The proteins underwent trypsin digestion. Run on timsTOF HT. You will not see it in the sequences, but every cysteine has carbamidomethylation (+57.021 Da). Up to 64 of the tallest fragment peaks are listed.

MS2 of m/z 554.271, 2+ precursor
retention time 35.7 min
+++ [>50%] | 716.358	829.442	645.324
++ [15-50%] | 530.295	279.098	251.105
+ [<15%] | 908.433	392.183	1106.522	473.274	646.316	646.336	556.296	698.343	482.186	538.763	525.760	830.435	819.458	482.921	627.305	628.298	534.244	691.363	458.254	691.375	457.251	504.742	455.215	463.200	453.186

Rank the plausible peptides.
DYLAN[Deamidated]GPTQK
Probability correct: 0.99

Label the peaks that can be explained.
251.11 a2
279.10 b2
392.18 b3
473.27 y4
530.30 y5
627.31 y6-18
628.30 y6-17
645.32 y6
698.34 y7-18
716.36 y7
829.44 y8

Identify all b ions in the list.
b2 and b3.

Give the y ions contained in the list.
y4, y5, y6, y7 and y8.

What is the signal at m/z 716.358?
The ion y7 gives the peak at m/z 716.358; it corresponds to the last 7 residues (ANGPTQK), charge 1+.